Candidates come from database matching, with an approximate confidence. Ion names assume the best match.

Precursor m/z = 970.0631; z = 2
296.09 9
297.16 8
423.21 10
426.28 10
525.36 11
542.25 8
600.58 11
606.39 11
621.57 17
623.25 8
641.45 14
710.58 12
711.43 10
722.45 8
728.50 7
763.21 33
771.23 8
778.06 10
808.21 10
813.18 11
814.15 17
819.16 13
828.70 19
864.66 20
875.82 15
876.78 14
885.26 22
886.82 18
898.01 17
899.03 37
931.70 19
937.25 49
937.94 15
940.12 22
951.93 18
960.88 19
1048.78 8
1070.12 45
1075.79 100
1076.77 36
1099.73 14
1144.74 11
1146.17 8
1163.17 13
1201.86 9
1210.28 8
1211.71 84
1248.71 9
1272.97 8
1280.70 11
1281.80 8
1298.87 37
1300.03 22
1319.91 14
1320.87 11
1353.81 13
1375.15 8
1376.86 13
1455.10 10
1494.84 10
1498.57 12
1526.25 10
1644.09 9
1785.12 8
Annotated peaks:
1075.79	y11
1211.71	y12
1298.87	y13
1455.10	y15
1526.25	y16
885.26	y18 2+
542.25	b6
641.45	b7
728.50	b8
864.66	b9
1048.78	b11
1319.91	b14
1376.86	b15
1785.12	b19
525.36	b6-NH3
623.25	b7-H2O
710.58	b8-H2O
1076.77	y11 isotope
1300.03	y13 isotope
1320.87	b14 isotope
ID: AVNEAGVSK(+8.01)PSATVGPVIVK(+8.01), probability 0.99
Modified residues: a heavy SILAC label on K9 and a heavy SILAC label on K20
Molecular formula: C73[13C]12H147N19[15N]4O27
Precursor error: -0.2 ppm
Bonds covered: 11 of 19
Stretches of unproven order: A1-V2, N3-E4, P10-S11, A12-V14, P16-V19

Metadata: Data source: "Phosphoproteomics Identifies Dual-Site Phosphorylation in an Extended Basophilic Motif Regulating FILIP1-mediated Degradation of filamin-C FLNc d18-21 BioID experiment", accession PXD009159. The sample was prepared from Mus musculus. Recorded for this sample: strain: C2; material: myotubes; treatment: electrical pulse stimulation 4 h; time: differentiation day 4; extract: streptavidin pull-down of biotinylated proteins; mixed conditions: BirA* control, BirA*-FLNc d18-21 with biotin, BirA*-FLNc d18-21 without biotin. Protease for the digest: trypsin. MS/MS acquired on LTQ Orbitrap Elite. Fragment m/z values are accurate only to about 0.5.